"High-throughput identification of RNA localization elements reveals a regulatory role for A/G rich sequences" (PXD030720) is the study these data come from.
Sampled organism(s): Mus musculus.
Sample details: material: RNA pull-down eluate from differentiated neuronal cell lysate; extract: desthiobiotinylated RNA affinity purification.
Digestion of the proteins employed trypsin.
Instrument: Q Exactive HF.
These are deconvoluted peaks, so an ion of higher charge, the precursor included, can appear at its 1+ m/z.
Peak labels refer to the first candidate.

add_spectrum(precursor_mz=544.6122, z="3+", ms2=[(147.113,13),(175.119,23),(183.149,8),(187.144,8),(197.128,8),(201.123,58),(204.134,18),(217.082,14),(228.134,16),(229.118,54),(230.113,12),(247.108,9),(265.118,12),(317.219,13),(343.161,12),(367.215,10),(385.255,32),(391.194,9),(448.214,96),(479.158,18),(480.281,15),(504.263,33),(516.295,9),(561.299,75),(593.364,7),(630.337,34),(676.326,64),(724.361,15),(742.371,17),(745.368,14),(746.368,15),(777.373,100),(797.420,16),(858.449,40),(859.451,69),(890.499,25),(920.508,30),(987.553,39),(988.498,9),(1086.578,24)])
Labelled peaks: y1 175.119, y3 391.194, y4 448.214, y5 561.299, y6 676.326, y7 777.373, b2 228.134, b3 343.161, b8 742.371, b8-H2O 724.361, internal-TAG 230.113
Candidate: VQDLTAGGITDIGSER (near certain)
Mods: none
Chemical formula: C67H114N20O27
Calculated monoisotopic mass: 1630.8162 Da
Mass error: -0.9 ppm
Bond coverage: 9 of 15
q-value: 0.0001
Taxon: Mus musculus
Order not shown by the fragments: V1-Q2, L4-G8, S14-E15